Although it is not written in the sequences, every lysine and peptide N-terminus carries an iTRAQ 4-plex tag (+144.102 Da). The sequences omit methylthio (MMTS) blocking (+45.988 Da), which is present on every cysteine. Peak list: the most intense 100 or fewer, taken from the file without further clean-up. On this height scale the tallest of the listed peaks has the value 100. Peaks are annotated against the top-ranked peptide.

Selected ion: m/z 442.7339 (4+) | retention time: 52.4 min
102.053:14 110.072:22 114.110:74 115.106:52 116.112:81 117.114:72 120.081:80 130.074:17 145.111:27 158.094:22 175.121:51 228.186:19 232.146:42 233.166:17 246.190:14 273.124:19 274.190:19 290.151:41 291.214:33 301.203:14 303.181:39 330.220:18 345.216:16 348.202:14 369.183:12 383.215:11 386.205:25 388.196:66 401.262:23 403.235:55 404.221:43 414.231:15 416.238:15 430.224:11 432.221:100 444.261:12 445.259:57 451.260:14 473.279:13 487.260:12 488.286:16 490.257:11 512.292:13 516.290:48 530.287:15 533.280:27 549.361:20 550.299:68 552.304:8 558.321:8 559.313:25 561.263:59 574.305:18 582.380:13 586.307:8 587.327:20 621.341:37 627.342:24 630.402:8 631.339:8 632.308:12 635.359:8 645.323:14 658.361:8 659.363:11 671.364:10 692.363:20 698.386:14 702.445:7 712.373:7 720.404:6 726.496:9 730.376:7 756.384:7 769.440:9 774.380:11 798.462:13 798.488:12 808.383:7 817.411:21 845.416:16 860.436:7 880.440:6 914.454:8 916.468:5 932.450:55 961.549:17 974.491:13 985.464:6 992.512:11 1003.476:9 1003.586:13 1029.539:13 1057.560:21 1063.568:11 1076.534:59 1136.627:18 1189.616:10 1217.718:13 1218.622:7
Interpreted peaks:
ion	m/z
y1 +R	175.121
y2 +D	290.151
y3 +I	403.235
y4 +F	550.299
y5 +A	621.341
y6 +A	692.363
y9 +GKD	1136.627
b1 +S	232.146
b2 +A	303.181
b3 +E	432.221
b4 +E	561.263
b5 +A	632.308
b8 +GKD	1076.534
b9^2 +A	574.305
b10 +A	1218.622
y1-NH3	158.094
y2-NH3	273.124
y3-NH3	386.205
y4-NH3	533.280
a3	404.221
internal GKD	445.259
immonium F	120.081
intact tag	145.111
tag reporter	114.110
tag reporter	115.106
tag reporter	116.112
tag reporter	117.114
Interpretation: SAEEAGKDAAFIDR [99%]
PTMs: only the fixed ones
Elemental formula: C70[13C]6H122N20[15N]2O26
Monoisotopic mass: 1766.9043 Da
Bonds covered: 11 of 13
Observed mass: 1766.906 Da
Residues whose order the peaks leave open: G6-D8

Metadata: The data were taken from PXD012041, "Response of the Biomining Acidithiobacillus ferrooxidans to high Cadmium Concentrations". The sample comes from Acidithiobacillus ferrooxidans ATCC 53993. The study asks how the biomining acidophile Acidithiobacillus ferrooxidans ATCC 53993 copes with high cadmium concentrations. Cells grown without cadmium, cells adapted to 100 mM CdSO4 and cells given a 60 min shock in 75 mM CdSO4 were compared by iTRAQ 4-plex quantitative proteomics. The three labelled samples were pooled into one mix, which was injected three times as technical replicates. Cells washed, sonicated; proteins precipitated, reduced (TCEP), alkylated (MMTS), trypsin-digested, iTRAQ 4-plex labelled (114 control, 115 adapted 100 mM CdSO4, 116 75 mM CdSO4 shock), pooled; nanoLC C18 250 min gradient, TripleTOF 5600 IDA. Sample conditions: strain: ATCC 53993; material: cells; itraq mix: control (114), adapted to 100 mM CdSO4 (115), 60 min shock in 75 mM CdSO4 (116). The proteins were cleaved with trypsin. Note that the instrument was TripleTOF 5600.